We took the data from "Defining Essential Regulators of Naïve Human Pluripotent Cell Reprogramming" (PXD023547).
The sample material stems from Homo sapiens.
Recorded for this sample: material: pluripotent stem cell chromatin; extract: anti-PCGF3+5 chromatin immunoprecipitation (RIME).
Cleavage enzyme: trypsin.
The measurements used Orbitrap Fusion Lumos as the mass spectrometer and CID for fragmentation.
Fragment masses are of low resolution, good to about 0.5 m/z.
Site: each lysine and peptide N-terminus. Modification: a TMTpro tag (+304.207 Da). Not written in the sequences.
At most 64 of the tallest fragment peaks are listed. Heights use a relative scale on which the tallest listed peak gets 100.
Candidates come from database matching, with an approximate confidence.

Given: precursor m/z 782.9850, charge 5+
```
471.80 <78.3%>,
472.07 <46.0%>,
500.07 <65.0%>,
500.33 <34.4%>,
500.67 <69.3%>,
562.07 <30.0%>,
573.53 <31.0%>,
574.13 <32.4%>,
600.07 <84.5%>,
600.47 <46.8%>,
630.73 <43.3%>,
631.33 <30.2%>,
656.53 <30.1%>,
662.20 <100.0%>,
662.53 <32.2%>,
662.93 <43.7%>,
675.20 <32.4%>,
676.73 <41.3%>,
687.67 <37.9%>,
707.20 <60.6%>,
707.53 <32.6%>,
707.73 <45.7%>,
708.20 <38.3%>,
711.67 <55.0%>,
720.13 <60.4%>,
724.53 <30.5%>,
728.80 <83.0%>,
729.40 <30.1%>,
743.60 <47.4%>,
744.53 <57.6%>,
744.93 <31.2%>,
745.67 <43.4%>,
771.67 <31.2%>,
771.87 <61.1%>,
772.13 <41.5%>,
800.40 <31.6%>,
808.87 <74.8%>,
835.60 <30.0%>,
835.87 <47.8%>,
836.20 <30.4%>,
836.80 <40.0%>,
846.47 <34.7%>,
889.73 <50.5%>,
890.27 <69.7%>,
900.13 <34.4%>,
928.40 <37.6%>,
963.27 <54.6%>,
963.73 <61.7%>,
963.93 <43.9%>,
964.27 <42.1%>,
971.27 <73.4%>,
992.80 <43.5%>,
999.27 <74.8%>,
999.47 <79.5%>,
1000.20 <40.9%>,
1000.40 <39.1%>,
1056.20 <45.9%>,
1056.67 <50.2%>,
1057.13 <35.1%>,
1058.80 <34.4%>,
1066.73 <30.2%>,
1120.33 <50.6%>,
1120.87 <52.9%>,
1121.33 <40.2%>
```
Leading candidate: ADNN[+0.9840]FNKEQQNAFYEILNM[+15.9949]PNLNEEQR with an M+2 precursor [about even] / ADN[+0.9840]NFNKEQQNAFYEILNM[+15.9949]PNLNEEQR with an M+2 precursor [less likely] / ADNNFN[+0.9840]KEQQNAFYEILNM[+15.9949]PNLNEEQR with an M+2 precursor [less likely]
Protein: Immunoglobulin G-binding protein A (spa, P38507); Residues: 154-180; Taxon: Staphylococcus aureus
Fragment ions (first sequence): y5 675.20 | y8 999.47 | y14²⁺ 889.73 | b4 720.13 | b9²⁺ 835.60